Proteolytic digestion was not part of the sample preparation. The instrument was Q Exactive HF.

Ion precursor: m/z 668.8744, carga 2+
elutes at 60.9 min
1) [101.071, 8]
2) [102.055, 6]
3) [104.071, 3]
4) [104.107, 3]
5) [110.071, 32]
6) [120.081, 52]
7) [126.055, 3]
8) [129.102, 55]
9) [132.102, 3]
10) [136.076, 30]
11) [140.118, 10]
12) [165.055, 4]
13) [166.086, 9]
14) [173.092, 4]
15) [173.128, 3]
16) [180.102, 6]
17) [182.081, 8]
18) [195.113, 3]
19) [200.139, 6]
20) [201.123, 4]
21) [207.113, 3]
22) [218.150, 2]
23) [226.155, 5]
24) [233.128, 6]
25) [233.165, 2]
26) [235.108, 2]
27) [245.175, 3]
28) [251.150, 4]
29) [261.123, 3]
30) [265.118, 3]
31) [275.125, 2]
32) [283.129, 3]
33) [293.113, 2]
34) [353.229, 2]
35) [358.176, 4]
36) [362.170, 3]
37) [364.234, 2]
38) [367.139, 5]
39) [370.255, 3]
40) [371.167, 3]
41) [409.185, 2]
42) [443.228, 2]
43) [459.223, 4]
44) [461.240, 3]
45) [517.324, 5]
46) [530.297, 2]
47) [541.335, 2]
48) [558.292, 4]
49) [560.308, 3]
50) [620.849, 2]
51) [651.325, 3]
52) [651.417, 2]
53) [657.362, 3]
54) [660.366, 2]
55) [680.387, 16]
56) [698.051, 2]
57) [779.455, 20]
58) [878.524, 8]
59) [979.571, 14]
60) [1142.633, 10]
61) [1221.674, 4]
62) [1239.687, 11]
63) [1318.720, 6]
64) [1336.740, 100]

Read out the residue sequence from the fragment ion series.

From precursor m/z 668.8744 and charge 2+, the neutral mass comes to 1335.734 Da.

Stepping through the y ions from the C-terminus, beginning from water plus a proton (19.018):
y? 370.255: +351.237 = a gap, left open
y? 517.324: +147.069 = F
y? 680.387: +163.063 = Y
y? 779.455: +99.068 = V
y? 878.524: +99.069 = V
y? 979.571: +101.047 = T
y? 1142.633: +163.062 = Y
y? 1239.687: +97.054 = P
Mass difference, last y ion to MH+: 97.05 = P

The b ions, taken from the N-terminus, build up from a proton (1.007):
b2 195.113: +194.106 = perhaps P + P
b3 358.176: +163.063 = Y
b4 459.223: +101.047 = T
b5 558.292: +99.069 = V
b6 657.362: +99.070 = V

That gives PPYTVVYF<gap 351.237>; these steps do not settle the rest.

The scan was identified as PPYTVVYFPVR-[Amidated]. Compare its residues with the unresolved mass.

Gap 351.237 -> PVR-[Amidated] (351.238)
Whole peptide: calculated 1335.734 Da, measured 1335.734.

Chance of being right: 0.99
Fragment ions: 1336.740 -> precursor+; 120.081 -> Imm-F; 136.076 -> Imm-Y; 779.455 -> y6+; 680.387 -> y5+; 979.571 -> y8+; 1239.687 -> y10+; 1142.633 -> y9+; 878.524 -> y7+; 517.324 -> y4+; 558.292 -> b5+; 358.176 -> b3+; 459.223 -> b4+; 1221.674 -> y10-H2O+; 657.362 -> b6+; 370.255 -> y3+; 195.113 -> b2+; 362.170 -> internal PYT; 560.308 -> internal PYTVV; 461.240 -> internal PYTV; 530.297 -> a5+; 660.366 -> precursor-NH3++; 353.229 -> y3-NH3+